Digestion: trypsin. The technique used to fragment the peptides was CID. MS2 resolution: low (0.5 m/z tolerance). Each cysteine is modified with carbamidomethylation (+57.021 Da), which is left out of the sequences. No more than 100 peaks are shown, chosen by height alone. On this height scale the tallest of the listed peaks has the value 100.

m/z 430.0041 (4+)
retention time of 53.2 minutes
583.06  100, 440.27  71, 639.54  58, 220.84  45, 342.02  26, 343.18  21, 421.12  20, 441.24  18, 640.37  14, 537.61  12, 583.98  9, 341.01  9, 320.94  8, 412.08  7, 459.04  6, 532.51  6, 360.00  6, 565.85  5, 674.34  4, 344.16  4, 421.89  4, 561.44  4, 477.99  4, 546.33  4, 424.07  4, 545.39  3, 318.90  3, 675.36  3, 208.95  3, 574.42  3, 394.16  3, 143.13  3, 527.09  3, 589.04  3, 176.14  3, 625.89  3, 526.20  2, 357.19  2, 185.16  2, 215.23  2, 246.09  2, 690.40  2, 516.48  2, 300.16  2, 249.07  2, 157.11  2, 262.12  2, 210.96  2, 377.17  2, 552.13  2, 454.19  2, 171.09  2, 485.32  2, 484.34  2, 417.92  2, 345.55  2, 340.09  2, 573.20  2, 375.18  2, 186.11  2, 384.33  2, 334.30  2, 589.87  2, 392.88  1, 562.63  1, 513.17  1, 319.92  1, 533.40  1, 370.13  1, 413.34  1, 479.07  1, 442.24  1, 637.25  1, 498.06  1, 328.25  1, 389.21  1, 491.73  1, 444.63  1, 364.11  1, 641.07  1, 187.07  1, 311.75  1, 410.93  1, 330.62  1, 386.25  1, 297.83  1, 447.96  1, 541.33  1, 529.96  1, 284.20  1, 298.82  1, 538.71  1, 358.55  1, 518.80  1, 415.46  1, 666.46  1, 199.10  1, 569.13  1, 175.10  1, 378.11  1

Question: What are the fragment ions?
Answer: 246.09 [y2] | 440.27 [y4] | 220.84 [y4^2] | 421.12 [b4] | 674.34 [b6] | 583.06 [b10^2] | 639.54 [b11^2] | 441.24 [y4 isotope]

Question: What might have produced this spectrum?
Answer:
  VALHRPDVYLLPPAR: very high, 99%